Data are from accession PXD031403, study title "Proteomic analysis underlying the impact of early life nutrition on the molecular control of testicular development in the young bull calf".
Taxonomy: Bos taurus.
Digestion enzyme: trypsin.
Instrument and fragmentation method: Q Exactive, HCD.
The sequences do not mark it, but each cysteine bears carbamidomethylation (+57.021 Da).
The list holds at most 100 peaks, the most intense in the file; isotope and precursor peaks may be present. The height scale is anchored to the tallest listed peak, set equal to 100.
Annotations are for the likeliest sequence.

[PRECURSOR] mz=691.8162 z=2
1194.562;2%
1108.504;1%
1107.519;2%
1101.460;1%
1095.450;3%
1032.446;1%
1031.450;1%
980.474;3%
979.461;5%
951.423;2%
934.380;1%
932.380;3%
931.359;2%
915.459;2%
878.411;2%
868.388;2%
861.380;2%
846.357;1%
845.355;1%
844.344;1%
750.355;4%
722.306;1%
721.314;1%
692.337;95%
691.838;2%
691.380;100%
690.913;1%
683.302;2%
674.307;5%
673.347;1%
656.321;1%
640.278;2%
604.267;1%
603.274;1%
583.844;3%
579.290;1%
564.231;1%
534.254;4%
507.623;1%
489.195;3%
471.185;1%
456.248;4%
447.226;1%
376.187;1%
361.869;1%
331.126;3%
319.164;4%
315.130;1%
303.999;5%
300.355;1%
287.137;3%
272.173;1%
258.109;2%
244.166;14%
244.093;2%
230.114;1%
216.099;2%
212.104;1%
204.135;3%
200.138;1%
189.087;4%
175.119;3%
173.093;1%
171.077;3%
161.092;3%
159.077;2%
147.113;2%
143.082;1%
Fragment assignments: 147.113 (y1 +K), 244.166 (y2 +P), 456.248 (y4 +PD), 603.274 (y5 +M[Oxidation]), 750.355 (y6 +F), 878.411 (y7 +Q), 979.461 (y8 +T), 1107.519 (y10 +GA), 1194.562 (y11 +S), 189.087 (b2 +ST), 861.380 (y7-NH3), 915.459 (y8-CH4SO), 171.077 (b2-H2O), 258.109 (b3-H2O), 315.130 (b4-H2O), 161.092 (a2), 683.302 (p-NH3++), 212.104 (internal-GAT-H2O), 216.099 (internal-SGA), 230.114 (internal-GAT)
Peptide candidates:
1. STSGATQFM[Oxidation]PDPK (prob. 99%)
Explained intensity: 18%
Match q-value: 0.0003
Precursor neutral mass: 1381.618 Da
Order not shown by the fragments: S1-T2, G4-A5, P10-D11